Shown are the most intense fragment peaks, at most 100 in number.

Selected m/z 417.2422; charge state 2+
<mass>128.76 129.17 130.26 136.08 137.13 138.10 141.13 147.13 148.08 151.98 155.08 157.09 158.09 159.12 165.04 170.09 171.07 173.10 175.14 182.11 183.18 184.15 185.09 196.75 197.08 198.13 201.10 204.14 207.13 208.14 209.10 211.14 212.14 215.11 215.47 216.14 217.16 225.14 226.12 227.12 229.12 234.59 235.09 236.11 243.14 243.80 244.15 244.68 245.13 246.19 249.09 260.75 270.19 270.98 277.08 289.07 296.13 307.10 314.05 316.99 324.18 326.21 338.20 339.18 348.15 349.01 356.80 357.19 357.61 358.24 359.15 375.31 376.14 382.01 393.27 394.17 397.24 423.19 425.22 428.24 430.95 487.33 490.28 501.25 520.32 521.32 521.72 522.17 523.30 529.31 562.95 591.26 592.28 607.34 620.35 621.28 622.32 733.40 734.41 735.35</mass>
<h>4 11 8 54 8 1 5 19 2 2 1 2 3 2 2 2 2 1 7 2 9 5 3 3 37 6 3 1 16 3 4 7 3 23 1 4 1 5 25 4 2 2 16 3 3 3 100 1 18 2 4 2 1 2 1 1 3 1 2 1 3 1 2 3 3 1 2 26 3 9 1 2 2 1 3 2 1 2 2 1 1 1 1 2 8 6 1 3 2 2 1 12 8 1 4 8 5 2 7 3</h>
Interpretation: ELAYLPK
ID confidence: 99%
Lower-ranked matches: none
Modified residues: none | Formula: C40H64N8O11 | Protein match: NAD(P)H-quinone oxidoreductase subunit I (ndhI, Q115G6) | Protein's organism: Trichodesmium erythraeum | Order not shown by the fragments: E1-L2
Fragment assignments:
m/z 147.13: y1
m/z 244.15: y2
m/z 357.19: y3
m/z 520.32: y4
m/z 591.26: y5
m/z 243.14: b2
m/z 129.17: y1-H2O
m/z 226.12: y2-H2O
m/z 339.18: y3-H2O
m/z 225.14: b2-H2O
m/z 215.11: a2
m/z 136.08: imm Y

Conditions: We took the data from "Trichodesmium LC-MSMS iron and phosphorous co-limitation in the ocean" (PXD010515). Organism: Trichodesmium erythraeum IMS101. The sample: strain: IMS101. The protease used was trypsin. The mass spectrometer used for acquisition was Orbitrap Fusion. Low-resolution MS/MS; allow 0.5 m/z on fragment masses.